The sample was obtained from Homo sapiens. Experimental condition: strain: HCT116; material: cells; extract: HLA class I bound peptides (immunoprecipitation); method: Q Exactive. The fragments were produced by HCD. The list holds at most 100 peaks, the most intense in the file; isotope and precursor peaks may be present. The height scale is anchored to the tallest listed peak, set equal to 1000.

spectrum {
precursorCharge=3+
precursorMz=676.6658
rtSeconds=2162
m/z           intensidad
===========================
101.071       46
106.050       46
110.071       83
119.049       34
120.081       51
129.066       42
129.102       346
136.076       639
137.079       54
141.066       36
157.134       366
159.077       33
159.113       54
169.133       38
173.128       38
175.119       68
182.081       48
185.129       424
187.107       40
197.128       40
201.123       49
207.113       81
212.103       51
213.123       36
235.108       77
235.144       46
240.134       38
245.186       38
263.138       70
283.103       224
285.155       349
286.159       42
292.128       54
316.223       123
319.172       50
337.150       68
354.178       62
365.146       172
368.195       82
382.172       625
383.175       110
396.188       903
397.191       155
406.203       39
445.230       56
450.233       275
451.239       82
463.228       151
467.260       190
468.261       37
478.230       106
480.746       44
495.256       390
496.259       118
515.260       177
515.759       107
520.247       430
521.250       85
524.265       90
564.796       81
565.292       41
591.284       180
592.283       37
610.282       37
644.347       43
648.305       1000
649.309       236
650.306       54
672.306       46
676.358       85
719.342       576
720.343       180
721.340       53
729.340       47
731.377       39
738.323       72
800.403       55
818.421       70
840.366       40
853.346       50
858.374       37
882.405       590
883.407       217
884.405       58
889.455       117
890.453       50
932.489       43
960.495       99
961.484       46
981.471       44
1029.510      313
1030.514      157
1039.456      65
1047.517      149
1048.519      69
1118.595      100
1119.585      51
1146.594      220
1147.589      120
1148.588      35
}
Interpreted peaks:
y1 175.12
y3 319.17
y4 406.20
y5 463.23
y6 520.25
y7 591.28
y8 648.31
y9 719.34
y10 882.41
y11 981.47
b3 292.13
b6 644.35
b7 731.38
b8 818.42
b9 889.46
b9²⁺ 445.23
b10 960.50
b10²⁺ 480.75
b11 1047.52
b11²⁺ 524.27
b12 1146.59
b8-H2O 800.40
b11-H2O 1029.51
b11-H2O²⁺ 515.26
b12-H2O²⁺ 564.80
a10 932.49
a12 1118.60
int(GA-CO) 101.07
int(GA) 129.07
int(SA-H2O) 141.07
int(SA) 159.08
int(VS-CO) 159.11
int(PV-CO) 169.13
int(VS) 187.11
int(PV) 197.13
int(YA-CO) 207.11
int(YA) 235.11
int(VY-CO) 235.14
int(VY) 263.14
immonium Y 136.08
immonium Y isotope 137.08
b11-H2O²⁺ isotope 515.76
y6 isotope 521.25
y7 isotope 592.28
y8 isotope 649.31
y9 isotope 720.34
y9 2nd isotope 721.34
y10 isotope 883.41
y10 2nd isotope 884.41
b9 isotope 890.45
b11-H2O isotope 1030.51
b11 isotope 1048.52
b12 isotope 1147.59
b12 2nd isotope 1148.59
Likeliest peptide: YGARPVSSAASVYAGAGGSGSR - near certain
Elemental formula: C85H134N28O30
Calculated mass: 2026.9821 Da
Precursor error: -3.2 ppm
Explained intensity: 54%
Backbone bonds with an ion: 16 of 21
Protein match: Keratin, type I cytoskeletal 18 (KRT18, P05783)
Residues: 24-45
Organism: Homo sapiens
Neutral mass: 2026.976 Da
Order taken from the database: Y1-A3, R4-V6, G20-S21